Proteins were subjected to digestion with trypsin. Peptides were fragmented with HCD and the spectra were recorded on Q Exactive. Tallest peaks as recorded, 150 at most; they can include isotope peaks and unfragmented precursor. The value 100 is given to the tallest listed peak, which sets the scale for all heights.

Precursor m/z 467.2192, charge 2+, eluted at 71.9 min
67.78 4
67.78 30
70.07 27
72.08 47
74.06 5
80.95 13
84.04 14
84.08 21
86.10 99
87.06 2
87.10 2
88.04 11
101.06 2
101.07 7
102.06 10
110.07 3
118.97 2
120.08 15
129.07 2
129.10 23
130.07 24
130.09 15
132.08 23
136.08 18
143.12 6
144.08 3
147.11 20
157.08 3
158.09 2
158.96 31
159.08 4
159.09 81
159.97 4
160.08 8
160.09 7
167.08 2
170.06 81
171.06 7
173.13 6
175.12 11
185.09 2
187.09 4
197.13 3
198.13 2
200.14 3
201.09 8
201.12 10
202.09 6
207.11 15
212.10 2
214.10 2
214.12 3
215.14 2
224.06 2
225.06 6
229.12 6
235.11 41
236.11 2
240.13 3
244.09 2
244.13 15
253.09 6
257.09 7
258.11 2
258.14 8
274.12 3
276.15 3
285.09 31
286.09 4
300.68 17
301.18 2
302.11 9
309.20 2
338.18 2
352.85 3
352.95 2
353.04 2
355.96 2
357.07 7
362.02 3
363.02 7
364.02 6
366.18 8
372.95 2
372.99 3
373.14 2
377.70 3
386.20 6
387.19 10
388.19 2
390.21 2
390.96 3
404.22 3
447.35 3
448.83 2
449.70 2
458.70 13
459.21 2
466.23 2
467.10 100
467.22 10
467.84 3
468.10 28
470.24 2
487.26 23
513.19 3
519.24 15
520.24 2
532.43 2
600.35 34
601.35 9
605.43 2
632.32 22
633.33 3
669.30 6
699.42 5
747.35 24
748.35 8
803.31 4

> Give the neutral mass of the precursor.
First m/z − 1.00728, then × 2: 932.424 Da.

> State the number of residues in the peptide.
A total of 7 residues.

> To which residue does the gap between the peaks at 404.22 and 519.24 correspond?
Gap 115.02: aspartate (D), residue mass 115.03.

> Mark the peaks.
147.11 y1, 276.15 y2, 404.22 y3, 519.24 y4, 632.32 y5, 747.35 y6, 302.11 b2, 129.10 y1-H2O, 130.09 y1-NH3, 258.14 y2-H2O, 386.20 y3-H2O, 387.19 y3-NH3, 274.12 a2, 458.70 precursor-NH3++, 84.04 imm E-H2O, 84.08 imm K-NH3, 86.10 imm L/I, 88.04 imm D, 101.07 imm Q, 102.06 imm E, 159.09 imm W, 87.10 imm L/I M+1, 160.09 imm W M+1, 388.19 y3-NH3 M+1, 459.21 precursor-NH3++ M+1, 520.24 y4 M+1, 633.33 y5 M+1, 748.35 y6 M+1

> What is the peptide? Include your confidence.
WDLDQEK
Estimated probability: 99%